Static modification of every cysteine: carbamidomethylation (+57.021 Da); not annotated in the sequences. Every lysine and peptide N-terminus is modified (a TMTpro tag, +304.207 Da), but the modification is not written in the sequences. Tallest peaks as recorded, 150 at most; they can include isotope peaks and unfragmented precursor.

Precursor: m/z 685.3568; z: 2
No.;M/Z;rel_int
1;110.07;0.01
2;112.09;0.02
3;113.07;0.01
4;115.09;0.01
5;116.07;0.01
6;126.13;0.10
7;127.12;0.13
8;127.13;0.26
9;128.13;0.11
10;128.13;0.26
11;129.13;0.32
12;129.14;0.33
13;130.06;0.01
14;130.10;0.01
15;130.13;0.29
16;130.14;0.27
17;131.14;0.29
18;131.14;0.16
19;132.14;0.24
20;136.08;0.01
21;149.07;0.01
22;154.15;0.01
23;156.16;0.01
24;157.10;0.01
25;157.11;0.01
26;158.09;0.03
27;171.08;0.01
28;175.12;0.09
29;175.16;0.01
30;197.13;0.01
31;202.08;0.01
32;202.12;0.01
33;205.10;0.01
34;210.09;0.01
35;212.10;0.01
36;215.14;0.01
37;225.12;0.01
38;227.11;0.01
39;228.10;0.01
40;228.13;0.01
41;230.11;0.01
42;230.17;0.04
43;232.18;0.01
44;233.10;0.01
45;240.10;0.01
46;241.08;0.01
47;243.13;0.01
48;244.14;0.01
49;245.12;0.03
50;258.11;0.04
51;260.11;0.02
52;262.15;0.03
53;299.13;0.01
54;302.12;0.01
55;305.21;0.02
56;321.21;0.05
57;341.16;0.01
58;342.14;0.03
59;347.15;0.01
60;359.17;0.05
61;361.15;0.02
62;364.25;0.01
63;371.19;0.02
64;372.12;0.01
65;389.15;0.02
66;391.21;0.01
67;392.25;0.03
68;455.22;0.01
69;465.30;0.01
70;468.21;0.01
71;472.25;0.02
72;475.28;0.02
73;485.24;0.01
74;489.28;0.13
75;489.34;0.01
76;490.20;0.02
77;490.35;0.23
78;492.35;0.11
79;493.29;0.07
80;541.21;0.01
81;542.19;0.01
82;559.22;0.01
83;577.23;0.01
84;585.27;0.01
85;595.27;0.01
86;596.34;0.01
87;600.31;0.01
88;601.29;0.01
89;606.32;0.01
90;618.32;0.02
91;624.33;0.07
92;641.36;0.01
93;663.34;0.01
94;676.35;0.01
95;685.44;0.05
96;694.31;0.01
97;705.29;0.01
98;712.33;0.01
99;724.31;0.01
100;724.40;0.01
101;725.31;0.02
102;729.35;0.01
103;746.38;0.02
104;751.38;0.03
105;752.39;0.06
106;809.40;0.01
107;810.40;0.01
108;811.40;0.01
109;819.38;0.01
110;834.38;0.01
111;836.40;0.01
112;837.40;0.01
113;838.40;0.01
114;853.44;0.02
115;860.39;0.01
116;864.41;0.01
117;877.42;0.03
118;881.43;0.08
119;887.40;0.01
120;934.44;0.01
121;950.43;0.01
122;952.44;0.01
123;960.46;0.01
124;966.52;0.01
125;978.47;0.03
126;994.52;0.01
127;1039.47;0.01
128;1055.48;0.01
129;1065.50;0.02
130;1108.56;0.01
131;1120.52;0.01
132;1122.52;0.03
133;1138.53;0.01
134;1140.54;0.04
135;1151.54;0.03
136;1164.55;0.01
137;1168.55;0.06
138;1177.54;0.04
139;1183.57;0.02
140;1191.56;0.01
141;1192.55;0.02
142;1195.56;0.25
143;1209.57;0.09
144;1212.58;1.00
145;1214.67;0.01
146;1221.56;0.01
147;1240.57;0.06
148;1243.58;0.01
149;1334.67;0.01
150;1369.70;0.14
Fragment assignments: 175.12 y1, 262.15 y2, 489.28 y4, 618.32 y5, 746.38 y6, 877.42 y7, 978.47 y8, 392.25 b1, 493.29 b2, 624.33 b3, 752.39 b4, 881.43 b5, 994.52 b6, 1108.56 b7, 157.11 y1-H2O, 158.09 y1-NH3, 244.14 y2-H2O, 245.12 y2-NH3, 359.17 y3-NH3, 472.25 y4-NH3, 600.31 y5-H2O, 601.29 y5-NH3, 729.35 y6-NH3, 860.39 y7-NH3, 960.46 y8-H2O, 475.28 b2-H2O, 606.32 b3-H2O, 864.41 b5-NH3, 364.25 a1, 465.30 a2, 596.34 a3, 724.40 a4, 853.44 a5, 966.52 a6, 676.35 parent-H2O++, 1369.70 parent, 361.15 TMQ internal, 371.19 QEL internal, 389.15 MQE internal, 485.24 QELN internal, 490.20 TMQE internal, 112.09 imm. R-NH3, 305.21 tag ion, 126.13 tag reporter, 127.12 tag reporter, 127.13 tag reporter, 128.13 tag reporter, 128.13 tag reporter, 129.13 tag reporter, 129.14 tag reporter, 130.13 tag reporter, 130.14 tag reporter, 131.14 tag reporter, 131.14 tag reporter, 132.14 tag reporter
Top candidate: STMQELNSR
Match probability: 99%
Other contenders: none found
Calculated mass: 1368.6992 Da | Bonds covered: 8 of 8 | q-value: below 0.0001 | Taxon: Homo sapiens | Precursor neutral mass: 1368.699 Da

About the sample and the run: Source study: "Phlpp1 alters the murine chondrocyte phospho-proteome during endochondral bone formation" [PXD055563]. The sample derives from Mus musculus. Recorded for this sample: material: chondrocytes; extract: total protein (unenriched); fraction: 09. Enzymatic digestion was performed using trypsin. Instrument for these spectra: Orbitrap Fusion Lumos.